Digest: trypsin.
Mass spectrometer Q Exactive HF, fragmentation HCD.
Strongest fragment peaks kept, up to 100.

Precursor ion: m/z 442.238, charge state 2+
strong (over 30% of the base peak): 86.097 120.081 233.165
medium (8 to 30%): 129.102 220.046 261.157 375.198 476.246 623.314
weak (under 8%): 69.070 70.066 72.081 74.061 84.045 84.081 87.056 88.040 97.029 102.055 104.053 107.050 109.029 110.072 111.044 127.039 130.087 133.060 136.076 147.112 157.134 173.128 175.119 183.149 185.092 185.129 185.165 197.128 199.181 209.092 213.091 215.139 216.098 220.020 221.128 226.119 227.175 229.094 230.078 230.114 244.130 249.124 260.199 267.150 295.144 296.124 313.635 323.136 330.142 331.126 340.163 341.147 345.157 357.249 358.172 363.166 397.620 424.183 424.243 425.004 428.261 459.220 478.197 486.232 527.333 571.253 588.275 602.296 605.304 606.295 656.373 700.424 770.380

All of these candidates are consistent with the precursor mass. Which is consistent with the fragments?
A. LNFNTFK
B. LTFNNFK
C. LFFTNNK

C. b and y ions matched to peaks: 3 for A, 4 for B and 6 for C.

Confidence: confident
Interpreted peaks: 86.097 = Imm-L/I | 120.081 = Imm-F | 233.165 = a2 | 623.314 = b5 | 261.157 = b2 | 129.102 = y1-H2O | 476.246 = y4 | 375.198 = y3 | 84.081 = Imm-K-NH3 | 147.112 = y1 | 770.380 = y6 | 87.056 = Imm-N | 358.172 = y3-NH3 | 605.304 = b5-H2O | 130.087 = y1-NH3 | 244.130 = y2-NH3 | 267.150 = internal FF-CO | 221.128 = internal FT-CO | 606.295 = b5-NH3 | 459.220 = y4-NH3 | 229.094 = internal NN | 249.124 = internal FT | 230.114 = y4-NH3++ | 74.061 = Imm-T | 216.098 = internal TN | 330.142 = internal TNN | 295.144 = internal FF | 363.166 = internal FTN | 345.157 = internal FTN-H2O